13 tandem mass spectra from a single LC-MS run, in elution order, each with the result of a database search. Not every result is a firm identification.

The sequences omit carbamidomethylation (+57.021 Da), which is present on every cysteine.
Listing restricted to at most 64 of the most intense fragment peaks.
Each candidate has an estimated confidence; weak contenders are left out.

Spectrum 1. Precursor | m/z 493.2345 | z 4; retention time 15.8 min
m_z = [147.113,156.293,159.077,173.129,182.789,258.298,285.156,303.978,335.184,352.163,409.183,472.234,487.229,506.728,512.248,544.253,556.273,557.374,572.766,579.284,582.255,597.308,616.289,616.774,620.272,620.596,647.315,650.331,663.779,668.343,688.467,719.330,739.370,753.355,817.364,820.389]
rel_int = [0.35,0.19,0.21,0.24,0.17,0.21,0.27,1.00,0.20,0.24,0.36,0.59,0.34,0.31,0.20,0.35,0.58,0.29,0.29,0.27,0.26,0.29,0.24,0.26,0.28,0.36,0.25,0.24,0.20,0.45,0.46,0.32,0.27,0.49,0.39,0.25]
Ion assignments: 147.113 [y1]; 556.273 [y5]; 352.163 [y6 2+]; 817.364 [y7]; 409.183 [y7 2+]; 487.229 [y9 2+]; 544.253 [y11 2+]; 572.766 [y12 2+]; 616.289 [y13 2+]; 159.077 [b2]; 597.308 [b6]; 668.343 [b7]; 739.370 [b8]; 506.728 [y10-H2O 2+]; 579.284 [b6-H2O]; 650.331 [b7-H2O]
Top hit: ASTHTVAASGGGGVNM(ox)GSHQK (prob. 0.99)

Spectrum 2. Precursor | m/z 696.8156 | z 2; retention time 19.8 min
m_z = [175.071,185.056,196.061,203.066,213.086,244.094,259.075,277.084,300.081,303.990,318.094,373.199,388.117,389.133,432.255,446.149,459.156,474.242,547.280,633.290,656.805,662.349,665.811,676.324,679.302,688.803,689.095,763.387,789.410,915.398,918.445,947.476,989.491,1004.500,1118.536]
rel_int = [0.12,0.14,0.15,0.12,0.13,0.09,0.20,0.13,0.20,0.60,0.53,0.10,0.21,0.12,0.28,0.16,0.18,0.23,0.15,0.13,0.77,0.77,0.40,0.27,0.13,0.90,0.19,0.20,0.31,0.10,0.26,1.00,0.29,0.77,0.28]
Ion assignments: 662.349 [y6]; 763.387 [y7]; 947.476 [y9]; 474.242 [y9 2+]; 1004.500 [y10]; 203.066 [b2]; 318.094 [b3]; 389.133 [b4]; 446.149 [b5]; 547.280 [y5-H2O]; 373.199 [y7-H2O 2+]; 185.056 [b2-H2O]; 300.081 [b3-H2O]; 175.071 [a2]; 244.094 [int DAG]
Top hit: DSDAGPSTPTTSTR (prob. 0.90)

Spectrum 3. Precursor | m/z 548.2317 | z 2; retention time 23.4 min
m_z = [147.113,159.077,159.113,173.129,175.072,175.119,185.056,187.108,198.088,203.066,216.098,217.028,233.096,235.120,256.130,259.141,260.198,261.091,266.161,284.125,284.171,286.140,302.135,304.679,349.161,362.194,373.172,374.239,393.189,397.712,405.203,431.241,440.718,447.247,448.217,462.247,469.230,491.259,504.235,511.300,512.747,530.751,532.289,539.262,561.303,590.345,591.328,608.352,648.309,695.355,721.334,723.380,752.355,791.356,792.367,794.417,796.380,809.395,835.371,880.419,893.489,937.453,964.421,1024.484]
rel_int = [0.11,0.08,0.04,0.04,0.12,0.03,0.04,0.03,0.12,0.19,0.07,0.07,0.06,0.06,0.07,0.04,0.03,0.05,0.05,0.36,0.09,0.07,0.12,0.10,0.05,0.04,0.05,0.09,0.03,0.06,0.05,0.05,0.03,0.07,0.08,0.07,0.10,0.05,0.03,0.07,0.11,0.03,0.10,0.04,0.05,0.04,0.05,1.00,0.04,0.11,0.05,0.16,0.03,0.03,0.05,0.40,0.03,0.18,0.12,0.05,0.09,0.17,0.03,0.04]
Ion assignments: 175.119 [y1]; 448.217 [y4]; 561.303 [y5]; 721.334 [y6]; 835.371 [y7]; 964.421 [y8]; 261.091 [b2]; 216.098 [y4-NH3 2+]; 233.096 [a2]
Top hit: MENCLGESR (prob. 0.90)

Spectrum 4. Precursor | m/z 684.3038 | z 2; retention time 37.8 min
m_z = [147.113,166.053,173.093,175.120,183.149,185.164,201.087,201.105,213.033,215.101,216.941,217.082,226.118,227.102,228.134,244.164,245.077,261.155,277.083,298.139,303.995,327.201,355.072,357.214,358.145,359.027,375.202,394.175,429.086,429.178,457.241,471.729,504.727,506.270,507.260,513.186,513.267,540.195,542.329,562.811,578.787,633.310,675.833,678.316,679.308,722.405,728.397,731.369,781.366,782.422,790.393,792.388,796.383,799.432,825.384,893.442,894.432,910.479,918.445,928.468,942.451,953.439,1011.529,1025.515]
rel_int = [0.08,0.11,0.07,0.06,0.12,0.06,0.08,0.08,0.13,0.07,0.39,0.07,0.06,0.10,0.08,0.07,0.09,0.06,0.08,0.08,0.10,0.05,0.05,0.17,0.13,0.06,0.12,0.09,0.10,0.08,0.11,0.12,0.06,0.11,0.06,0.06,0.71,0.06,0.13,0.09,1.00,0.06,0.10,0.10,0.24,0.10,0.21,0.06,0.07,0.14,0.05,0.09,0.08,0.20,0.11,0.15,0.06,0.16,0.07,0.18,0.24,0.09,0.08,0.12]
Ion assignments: 147.113 [y1]; 394.175 [y3]; 507.260 [y4]; 679.308 [y6]; 792.388 [y7]; 893.442 [y8]; 217.082 [b2]
Top hit: ESEETLGDISCK (prob. 0.90)

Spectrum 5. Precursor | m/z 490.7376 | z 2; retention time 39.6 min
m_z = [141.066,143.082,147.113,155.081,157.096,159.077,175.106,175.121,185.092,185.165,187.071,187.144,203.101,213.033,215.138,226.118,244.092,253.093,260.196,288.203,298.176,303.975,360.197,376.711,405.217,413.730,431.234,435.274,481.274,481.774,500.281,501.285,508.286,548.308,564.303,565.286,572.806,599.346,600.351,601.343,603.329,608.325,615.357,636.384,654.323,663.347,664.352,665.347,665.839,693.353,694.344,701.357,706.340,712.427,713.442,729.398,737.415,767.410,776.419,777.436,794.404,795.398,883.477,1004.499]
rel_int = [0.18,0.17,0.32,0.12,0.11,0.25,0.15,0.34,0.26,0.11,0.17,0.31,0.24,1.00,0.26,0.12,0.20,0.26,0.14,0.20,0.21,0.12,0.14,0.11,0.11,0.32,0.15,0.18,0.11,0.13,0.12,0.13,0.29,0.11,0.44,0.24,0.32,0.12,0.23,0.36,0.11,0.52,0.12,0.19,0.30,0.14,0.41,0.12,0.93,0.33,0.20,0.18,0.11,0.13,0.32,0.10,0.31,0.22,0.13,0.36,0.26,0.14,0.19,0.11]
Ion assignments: 175.121 [y1]; 288.203 [y2]; 435.274 [y3]; 564.303 [y4]; 693.353 [y5]; 794.404 [y6]; 187.071 [b2]; 159.077 [a2]
Top hit: ADTEEFIR (prob. 0.90)

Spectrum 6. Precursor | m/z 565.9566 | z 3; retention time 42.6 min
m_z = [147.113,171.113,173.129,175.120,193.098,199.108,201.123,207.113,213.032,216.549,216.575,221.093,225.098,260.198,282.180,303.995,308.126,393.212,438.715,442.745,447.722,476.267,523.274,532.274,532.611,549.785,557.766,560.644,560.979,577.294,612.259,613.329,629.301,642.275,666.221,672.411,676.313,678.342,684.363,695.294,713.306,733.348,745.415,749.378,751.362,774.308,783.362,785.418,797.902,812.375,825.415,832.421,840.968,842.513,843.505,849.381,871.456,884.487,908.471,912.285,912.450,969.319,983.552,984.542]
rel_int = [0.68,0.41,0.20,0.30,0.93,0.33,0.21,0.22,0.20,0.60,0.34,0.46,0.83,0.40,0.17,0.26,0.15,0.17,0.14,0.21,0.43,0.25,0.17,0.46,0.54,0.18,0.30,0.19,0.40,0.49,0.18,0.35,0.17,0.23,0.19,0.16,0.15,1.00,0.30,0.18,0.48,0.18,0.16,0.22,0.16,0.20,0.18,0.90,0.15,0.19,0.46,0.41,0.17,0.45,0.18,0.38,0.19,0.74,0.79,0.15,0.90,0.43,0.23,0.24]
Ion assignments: 147.113 [y1]; 260.198 [y2]; 476.267 [y4]; 613.329 [y5]; 684.363 [y6]; 785.418 [y7]; 393.212 [y7 2+]; 884.487 [y8]; 442.745 [y8 2+]; 983.552 [y9]; 749.378 [y14 2+]; 797.902 [y15 2+]; 532.274 [y15 3+]; 199.108 [b2]; 642.275 [b6]; 713.306 [b7]; 812.375 [b8]; 695.294 [b7-H2O]; 171.113 [a2]; 612.259 [int PEDAQA]; 532.611 [y15 3+ iso1]
Top hit: TPEDAQAVVTAHSEIK (prob. 0.99)

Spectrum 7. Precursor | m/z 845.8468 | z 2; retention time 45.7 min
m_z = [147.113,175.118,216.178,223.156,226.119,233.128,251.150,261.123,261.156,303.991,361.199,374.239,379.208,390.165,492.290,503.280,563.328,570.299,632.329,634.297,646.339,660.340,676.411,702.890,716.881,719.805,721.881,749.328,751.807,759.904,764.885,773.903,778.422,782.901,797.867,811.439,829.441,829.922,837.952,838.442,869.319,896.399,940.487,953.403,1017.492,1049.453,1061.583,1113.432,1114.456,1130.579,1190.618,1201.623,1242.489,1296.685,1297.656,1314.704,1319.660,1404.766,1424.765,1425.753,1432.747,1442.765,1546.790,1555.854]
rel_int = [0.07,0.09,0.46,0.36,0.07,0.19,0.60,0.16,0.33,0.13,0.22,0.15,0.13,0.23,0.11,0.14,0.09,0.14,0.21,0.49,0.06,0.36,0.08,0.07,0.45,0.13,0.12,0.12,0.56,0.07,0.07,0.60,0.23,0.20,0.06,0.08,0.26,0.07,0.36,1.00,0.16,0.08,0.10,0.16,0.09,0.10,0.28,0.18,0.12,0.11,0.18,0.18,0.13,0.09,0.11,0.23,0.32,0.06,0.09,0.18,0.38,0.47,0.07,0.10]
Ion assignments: 175.118 [y1]; 634.297 [y6]; 749.328 [y7]; 896.399 [y8]; 953.403 [y9]; 1113.432 [y10]; 1242.489 [y11]; 751.807 [y13 2+]; 570.299 [y6-CH4SO]; 1049.453 [y10-CH4SO]; 719.805 [y13-CH4SO 2+]
Top hit: TSPYECGFDPM(ox)GSAR (prob. 0.90)

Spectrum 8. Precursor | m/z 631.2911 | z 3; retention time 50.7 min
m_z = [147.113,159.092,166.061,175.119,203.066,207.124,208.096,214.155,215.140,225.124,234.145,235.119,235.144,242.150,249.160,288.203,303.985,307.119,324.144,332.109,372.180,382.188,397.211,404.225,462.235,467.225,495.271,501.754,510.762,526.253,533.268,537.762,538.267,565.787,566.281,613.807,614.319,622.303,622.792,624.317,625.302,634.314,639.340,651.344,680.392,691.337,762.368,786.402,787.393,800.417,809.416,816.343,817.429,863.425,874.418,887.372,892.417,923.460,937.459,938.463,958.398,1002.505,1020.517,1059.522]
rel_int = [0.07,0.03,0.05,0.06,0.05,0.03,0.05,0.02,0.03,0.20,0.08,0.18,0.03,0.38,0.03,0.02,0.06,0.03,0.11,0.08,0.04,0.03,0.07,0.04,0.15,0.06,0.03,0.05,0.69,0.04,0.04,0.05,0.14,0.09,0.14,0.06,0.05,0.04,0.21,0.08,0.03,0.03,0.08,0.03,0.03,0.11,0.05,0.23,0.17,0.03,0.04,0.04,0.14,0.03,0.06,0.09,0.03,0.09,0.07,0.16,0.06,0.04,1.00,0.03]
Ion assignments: 175.119 [y1]; 404.225 [y4]; 533.268 [y5]; 634.314 [y6]; 691.337 [y7]; 762.368 [y8]; 863.425 [y9]; 887.372 [b8]
Top hit: (ac)-MEHGVGYAAATAGTEGATR (prob. 0.90)

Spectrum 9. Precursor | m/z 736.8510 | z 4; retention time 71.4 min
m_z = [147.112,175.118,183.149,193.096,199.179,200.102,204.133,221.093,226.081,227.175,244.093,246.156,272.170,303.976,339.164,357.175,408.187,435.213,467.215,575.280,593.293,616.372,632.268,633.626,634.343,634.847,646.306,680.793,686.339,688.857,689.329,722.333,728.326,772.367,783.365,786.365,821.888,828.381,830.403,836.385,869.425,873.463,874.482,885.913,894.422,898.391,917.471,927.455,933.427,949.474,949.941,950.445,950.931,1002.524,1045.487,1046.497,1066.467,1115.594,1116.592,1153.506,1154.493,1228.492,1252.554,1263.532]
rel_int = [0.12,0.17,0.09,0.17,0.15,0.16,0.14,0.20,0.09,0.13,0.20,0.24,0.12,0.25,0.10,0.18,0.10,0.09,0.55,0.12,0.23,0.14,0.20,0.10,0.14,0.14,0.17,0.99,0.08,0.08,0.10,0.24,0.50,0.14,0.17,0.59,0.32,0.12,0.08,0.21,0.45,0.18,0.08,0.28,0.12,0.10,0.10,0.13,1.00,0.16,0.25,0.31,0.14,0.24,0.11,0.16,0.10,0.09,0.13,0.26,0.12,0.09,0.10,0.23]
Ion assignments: 175.118 [y1]; 689.329 [y5]; 836.385 [y6]; 933.427 [y7]; 467.215 [y7 2+]; 1046.497 [y8]; 244.093 [b2]; 722.333 [b12 2+]; 786.365 [b13 2+]; 821.888 [b14 2+]; 885.913 [b15 2+]; 949.941 [b16 2+]; 633.626 [b16 3+]; 869.425 [y7-CH4SO]; 435.213 [y7-CH4SO 2+]; 226.081 [b2-H2O]; 950.445 [b16 2+ iso1]
Top hit: DQHDTFFLRDPAQAQQLPM(ox)DYVHR (prob. 0.90)

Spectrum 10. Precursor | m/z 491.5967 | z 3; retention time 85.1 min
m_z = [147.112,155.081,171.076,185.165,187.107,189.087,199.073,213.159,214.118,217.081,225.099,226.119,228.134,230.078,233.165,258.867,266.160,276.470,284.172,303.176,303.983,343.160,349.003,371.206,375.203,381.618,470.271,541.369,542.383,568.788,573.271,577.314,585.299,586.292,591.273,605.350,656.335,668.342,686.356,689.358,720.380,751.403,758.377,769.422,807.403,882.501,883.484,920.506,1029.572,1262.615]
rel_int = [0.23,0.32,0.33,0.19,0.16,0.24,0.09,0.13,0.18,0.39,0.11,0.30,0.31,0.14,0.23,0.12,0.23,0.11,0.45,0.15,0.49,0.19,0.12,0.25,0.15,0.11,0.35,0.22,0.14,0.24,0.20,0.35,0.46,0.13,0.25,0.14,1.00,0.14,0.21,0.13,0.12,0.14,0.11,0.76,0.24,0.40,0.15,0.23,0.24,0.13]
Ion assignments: 147.112 [y1]; 284.172 [y2]; 371.206 [y3]; 470.271 [y4]; 585.299 [y5]; 656.335 [y6]; 769.422 [y7]; 882.501 [y8]; 1029.572 [y9]; 686.356 [y13 2+]; 217.081 [b2]; 591.273 [b6]; 266.160 [y2-H2O]; 751.403 [y7-H2O]; 199.073 [b2-H2O]; 573.271 [b6-H2O]; 189.087 [a2]; 187.107 [int VS]; 225.099 [int SH]; 228.134 [int GGL]; 230.078 [int DGG]; 343.160 [int DGGL]; 375.203 [int GGLF]
Top hit: TDGGLFLLADVSHK (prob. 0.99)

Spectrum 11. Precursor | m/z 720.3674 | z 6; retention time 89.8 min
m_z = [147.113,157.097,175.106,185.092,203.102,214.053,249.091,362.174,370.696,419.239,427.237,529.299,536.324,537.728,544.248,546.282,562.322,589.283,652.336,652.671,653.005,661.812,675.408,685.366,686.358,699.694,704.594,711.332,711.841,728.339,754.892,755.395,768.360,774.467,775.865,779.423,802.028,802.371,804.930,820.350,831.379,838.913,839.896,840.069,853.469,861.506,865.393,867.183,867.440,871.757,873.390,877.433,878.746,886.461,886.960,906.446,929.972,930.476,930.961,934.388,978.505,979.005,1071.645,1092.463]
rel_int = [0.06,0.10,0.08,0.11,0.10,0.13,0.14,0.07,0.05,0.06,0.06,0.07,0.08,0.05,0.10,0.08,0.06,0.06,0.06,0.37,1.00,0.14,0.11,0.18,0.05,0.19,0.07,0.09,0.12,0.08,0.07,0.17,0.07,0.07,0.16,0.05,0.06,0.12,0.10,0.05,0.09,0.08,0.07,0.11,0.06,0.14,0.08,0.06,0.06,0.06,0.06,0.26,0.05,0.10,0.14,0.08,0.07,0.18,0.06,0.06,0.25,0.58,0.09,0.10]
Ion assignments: 685.366 [y12 2+]; 906.446 [y16 2+]; 699.694 [y19 3+]; 546.282 [b5]; 370.696 [b7 2+]; 853.469 [b8]; 427.237 [b8 2+]
Top hit: VTHHAPPLLFDLSRDPSEAHALTPDTEPSFHQVVETVAR (prob. 0.60)

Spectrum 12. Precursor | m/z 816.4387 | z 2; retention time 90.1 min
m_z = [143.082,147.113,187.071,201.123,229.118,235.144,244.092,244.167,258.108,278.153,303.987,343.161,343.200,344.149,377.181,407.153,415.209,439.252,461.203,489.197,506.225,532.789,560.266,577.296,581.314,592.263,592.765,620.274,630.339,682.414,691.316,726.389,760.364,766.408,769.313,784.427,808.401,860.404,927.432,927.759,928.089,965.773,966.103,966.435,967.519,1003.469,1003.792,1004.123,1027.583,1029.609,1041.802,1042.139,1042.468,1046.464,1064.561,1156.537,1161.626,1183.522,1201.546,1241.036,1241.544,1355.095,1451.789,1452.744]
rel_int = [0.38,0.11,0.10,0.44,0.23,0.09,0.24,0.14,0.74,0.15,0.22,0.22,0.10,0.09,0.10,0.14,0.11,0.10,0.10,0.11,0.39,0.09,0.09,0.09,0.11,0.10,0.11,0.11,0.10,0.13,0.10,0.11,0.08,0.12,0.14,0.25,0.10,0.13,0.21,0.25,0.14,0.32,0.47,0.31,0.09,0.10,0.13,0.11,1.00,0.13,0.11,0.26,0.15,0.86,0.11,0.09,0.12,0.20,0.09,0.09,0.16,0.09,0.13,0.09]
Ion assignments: 147.113 [y1]; 244.167 [y2]; 682.414 [y6]; 1027.583 [y9]; 377.181 [b3]; 506.225 [b4]; 489.197 [b4-NH3]; 235.144 [a2]
Top hit: VYNEVPTFPLEVPK (prob. 0.90)

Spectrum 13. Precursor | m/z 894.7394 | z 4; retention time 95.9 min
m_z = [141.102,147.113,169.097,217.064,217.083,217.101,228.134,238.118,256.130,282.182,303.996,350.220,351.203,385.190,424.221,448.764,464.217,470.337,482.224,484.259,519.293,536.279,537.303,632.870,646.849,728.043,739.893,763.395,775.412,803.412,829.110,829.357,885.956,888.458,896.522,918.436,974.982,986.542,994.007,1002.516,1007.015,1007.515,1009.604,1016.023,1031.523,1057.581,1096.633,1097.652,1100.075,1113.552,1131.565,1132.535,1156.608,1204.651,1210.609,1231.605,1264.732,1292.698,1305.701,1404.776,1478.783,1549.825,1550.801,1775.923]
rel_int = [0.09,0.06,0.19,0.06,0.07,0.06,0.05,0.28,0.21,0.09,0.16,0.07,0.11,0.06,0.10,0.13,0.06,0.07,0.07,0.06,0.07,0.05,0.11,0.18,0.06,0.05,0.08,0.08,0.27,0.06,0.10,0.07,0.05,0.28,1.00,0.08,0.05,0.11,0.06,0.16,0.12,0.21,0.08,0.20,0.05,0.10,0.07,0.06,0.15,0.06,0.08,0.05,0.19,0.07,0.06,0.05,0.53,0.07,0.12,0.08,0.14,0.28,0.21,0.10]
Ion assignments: 147.113 [y1]; 470.337 [y4]; 896.522 [y8]; 448.764 [y8 2+]; 1009.604 [y9]; 1096.633 [y10]; 1264.732 [y12]; 632.870 [y12 2+]; 350.220 [b3]; 1292.698 [b11]; 646.849 [b11 2+]; 1478.783 [b12]; 739.893 [b12 2+]; 1549.825 [b13]; 775.412 [b13 2+]; 1775.923 [b15]; 888.458 [b15 2+]; 1016.023 [b18 2+]; 1100.075 [b20 2+]; 1156.608 [b21 2+]; 1007.015 [b18-H2O 2+]; 1007.515 [b18-NH3 2+]; 141.102 [int AP-CO]; 169.097 [int AP]; 238.118 [int PGT-H2O]; 256.130 [int PGT]; 282.182 [int PAL]; 424.221 [int PGTPA]; 482.224 [int PEPGT]; 537.303 [int PGTPAL]
Top hit: LVHTLDDRTQLWAPEPGTPALPASLPSQNPILK (prob. 0.90)

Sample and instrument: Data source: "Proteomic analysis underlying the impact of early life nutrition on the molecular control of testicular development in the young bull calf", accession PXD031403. The sample under study is from Bos taurus. Experimental condition: material: testes parenchyma. The proteins were cleaved with trypsin. Fragmentation: HCD; instrument: Q Exactive.